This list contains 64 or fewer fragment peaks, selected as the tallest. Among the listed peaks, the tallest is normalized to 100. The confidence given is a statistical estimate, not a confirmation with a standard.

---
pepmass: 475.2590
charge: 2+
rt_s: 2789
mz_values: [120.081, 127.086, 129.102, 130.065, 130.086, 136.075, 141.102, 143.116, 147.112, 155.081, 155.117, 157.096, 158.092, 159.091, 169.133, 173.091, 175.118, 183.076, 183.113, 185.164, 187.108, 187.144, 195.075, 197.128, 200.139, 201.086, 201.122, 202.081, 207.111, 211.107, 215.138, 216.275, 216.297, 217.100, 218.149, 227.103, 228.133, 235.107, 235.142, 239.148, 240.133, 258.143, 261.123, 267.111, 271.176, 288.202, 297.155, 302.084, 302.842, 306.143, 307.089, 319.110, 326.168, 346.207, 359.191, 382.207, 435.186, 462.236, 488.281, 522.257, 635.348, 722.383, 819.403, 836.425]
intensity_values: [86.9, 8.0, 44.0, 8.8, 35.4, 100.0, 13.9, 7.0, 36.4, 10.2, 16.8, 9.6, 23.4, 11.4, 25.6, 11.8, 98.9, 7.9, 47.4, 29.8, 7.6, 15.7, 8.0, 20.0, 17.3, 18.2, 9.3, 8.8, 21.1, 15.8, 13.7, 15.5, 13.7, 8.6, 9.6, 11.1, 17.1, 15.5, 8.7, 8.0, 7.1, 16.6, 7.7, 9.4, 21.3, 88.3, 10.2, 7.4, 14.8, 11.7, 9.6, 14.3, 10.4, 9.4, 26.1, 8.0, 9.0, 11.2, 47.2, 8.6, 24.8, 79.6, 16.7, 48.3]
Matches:
  INSFAELR (99%)
Molecular formula: C42H68N12O13
Precursor error: +0.6 ppm
Explained intensity: 50%
Source protein: Protease (degQ, B4EXL6)
Position in protein: 327-334
Neutral mass: 948.503 Da
Peaks accounted for: 175.118 is y1+ | 288.202 is y2+ | 488.281 is y4+ | 635.348 is y5+ | 722.383 is y6+ | 836.425 is y7+ | 228.133 is b2+ | 462.236 is b4+ | 158.092 is y1-NH3+ | 271.176 is y2-NH3+ | 819.403 is y7-NH3+ | 211.107 is b2-NH3+ | 297.155 is b3-H2O+ | 200.139 is a2+ | 173.091 is int. AE-CO | 183.076 is int. AE-H2O | 201.086 is int. AE | 202.081 is int. NS | 207.111 is int. SF-CO | 235.107 is int. SF | 306.143 is int. SFA | 435.186 is int. SFAE | 120.081 is imm. F

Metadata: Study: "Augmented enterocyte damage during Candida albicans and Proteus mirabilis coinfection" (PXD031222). The study's record names Candida albicans and Proteus mirabilis HI4320. The peptides result from digestion with trypsin. The mass spectrometer was Q Exactive HF.